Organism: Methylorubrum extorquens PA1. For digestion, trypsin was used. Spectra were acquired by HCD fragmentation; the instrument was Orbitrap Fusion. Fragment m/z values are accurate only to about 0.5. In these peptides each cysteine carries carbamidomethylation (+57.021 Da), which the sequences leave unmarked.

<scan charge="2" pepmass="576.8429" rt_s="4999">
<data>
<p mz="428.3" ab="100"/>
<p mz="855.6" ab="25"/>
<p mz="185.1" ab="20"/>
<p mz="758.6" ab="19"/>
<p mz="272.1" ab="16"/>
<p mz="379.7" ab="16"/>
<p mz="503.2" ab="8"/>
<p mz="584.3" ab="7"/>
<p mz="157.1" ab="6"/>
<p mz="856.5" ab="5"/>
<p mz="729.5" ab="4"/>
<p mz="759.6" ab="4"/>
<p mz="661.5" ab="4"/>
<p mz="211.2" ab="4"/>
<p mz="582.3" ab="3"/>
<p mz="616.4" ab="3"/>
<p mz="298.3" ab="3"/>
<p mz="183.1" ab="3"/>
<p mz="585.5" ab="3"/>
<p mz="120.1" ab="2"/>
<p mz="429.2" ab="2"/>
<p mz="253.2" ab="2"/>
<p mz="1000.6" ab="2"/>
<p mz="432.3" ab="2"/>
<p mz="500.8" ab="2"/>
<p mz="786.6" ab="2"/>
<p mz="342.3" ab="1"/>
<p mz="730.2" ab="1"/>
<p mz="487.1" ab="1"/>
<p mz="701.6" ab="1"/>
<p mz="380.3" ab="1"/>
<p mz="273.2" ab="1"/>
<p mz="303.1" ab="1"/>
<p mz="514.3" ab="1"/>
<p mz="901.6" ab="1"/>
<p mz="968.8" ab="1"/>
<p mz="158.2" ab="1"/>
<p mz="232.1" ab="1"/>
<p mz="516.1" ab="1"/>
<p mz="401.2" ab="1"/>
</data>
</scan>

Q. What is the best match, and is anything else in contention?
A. LALPPFLEPR [99%]

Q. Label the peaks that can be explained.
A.
120.1 → Imm-F
185.1 → b2
272.1 → y2
298.3 → b3
379.7 → y6²⁺
428.3 → y7²⁺
661.5 → y5
758.6 → y6
759.6 → y6+i
855.6 → y7
856.5 → y7+i